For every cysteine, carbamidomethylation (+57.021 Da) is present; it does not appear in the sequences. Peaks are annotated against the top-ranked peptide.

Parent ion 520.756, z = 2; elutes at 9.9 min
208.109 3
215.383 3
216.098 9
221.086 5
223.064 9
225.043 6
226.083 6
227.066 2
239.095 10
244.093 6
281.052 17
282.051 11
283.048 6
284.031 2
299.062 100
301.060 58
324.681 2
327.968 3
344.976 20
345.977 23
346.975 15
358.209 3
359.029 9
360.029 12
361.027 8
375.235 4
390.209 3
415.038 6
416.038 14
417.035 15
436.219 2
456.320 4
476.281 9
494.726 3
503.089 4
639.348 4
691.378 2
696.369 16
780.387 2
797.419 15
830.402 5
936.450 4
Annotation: 375.235 is y2; 476.281 is y3; 639.348 is y4; 696.369 is y5; 797.419 is y6; 244.093 is b2; 358.209 is y2-NH3; 780.387 is y6-NH3; 390.209 is y6-H2O++; 226.083 is b2-H2O; 227.066 is b2-NH3; 216.098 is a2
Ranking:
  NETGYTK(lac)R [fairly confident, 90%]
Modified residues: lactylation on K7; Elemental formula: C43H69N13O17; Share of listed intensity explained: 17%; Order not shown by the fragments: N1-E2, K7-R8

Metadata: The analysed material came from Homo sapiens. The sample: strain: HepG2; material: cells; health: hepatoblastoma; genotype: SIRT1 knockout; extract: lysine lactylation peptide enrichment (pan anti-Kla). Protease for the digest: trypsin. Peptides were fragmented with HCD and the spectra were recorded on Q Exactive HF.